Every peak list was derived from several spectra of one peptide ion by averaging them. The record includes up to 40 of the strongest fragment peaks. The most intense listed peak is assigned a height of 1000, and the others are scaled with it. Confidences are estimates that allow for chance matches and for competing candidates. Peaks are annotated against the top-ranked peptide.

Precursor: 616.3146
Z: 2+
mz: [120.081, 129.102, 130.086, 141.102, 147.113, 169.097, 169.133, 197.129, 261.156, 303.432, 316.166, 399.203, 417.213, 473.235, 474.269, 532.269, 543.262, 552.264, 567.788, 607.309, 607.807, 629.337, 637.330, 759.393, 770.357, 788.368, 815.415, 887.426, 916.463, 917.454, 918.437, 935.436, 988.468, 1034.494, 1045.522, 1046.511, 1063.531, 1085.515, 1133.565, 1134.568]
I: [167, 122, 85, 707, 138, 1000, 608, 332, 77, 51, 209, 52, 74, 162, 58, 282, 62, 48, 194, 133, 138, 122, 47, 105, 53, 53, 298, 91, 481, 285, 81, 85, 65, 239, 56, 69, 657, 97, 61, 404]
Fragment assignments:
m/z 120.081: imm F
m/z 129.102: y1-H2O
m/z 130.086: y1-NH3
m/z 141.102: a2
m/z 147.113: y1
m/z 169.097: b2
m/z 316.166: b3
m/z 399.203: b4-H2O
m/z 417.213: b4
m/z 473.235: y4
m/z 532.269: y8++
m/z 543.262: b9++
m/z 567.788: y9++
m/z 607.309: precursor-H2O++
m/z 607.807: precursor-NH3++
m/z 629.337: y5
m/z 759.393: b6
m/z 815.415: y6
m/z 916.463: y7
m/z 917.454: y7 isotope
m/z 1045.522: y8-H2O
m/z 1046.511: y8-NH3
m/z 1063.531: y8
m/z 1085.515: b9
m/z 1134.568: y9
Suggested sequence: PAFTWRPNDK, very strong
Molecular formula: C57H82N16O15 | Share of listed intensity explained: 76% | Bond coverage: 7 of 9 | Stretches of unproven order: P7-D9

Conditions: Sample species: Escherichia coli. Fragmentation | HCD.